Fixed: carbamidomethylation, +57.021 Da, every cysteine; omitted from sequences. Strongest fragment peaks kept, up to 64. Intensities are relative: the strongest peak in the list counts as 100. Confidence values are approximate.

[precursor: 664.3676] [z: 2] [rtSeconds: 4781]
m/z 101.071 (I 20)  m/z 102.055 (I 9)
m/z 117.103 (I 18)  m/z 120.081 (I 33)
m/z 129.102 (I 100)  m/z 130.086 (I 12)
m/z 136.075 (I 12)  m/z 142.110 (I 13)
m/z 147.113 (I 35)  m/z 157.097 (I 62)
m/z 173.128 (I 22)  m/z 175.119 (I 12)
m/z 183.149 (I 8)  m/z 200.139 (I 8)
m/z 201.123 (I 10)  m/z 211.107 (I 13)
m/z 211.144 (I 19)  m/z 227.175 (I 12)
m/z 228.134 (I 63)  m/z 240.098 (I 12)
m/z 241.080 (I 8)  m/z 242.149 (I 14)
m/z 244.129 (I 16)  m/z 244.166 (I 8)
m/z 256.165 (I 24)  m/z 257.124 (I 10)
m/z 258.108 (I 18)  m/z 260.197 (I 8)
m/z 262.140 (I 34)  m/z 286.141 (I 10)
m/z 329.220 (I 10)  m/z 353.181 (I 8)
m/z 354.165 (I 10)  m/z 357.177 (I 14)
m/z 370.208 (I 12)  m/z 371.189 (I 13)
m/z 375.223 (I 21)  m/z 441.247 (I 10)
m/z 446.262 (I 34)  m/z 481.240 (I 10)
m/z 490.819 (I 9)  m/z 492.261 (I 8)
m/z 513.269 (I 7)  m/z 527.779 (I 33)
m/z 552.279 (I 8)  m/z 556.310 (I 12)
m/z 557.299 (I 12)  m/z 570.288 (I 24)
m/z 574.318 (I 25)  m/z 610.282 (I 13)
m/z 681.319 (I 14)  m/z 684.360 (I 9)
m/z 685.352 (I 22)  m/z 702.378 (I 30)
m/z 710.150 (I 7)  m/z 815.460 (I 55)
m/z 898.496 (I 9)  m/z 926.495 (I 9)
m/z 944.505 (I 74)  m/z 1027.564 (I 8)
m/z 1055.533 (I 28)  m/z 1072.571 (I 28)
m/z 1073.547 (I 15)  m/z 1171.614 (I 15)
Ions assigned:
147.11	y1
262.14	y2
375.22	y3
446.26	y4
574.32	y5
702.38	y6
815.46	y7
944.51	y8
1072.57	y9
157.10	b2
256.17	b3
513.27	b5
130.09	y1-17
244.13	y2-18
556.31	y5-18
557.30	y5-17
684.36	y6-18
685.35	y6-17
926.50	y8-18
1055.53	y9-17
527.78	y9-18^2+
129.10	a2
200.14	int VQ-28
228.13	int VQ
240.10	int QE-18
242.15	int LQ
257.12	int QQ
258.11	int QE
357.18	int VQE
370.21	int LQQ
441.25	int LQQA
101.07	immonium Q
102.06	immonium E
What it could be: {"GVVQELQQAIS[+27.9949]K": "90%"}
Modifications: formylation on S11 | Molecular formula: C57H98N16O20 | Calculated monoisotopic mass: 1326.7143 Da | Precursor mass error: +4.8 ppm | Cleavages seen: 10 of 11 | Protein's organism: Homo sapiens | Stretches of unproven order: G1-V2

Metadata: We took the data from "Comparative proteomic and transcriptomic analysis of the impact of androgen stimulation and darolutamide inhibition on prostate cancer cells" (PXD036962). The sample material stems from Homo sapiens. The proteins underwent trypsin digestion. Acquisition details: instrument Q Exactive Plus, fragmentation HCD.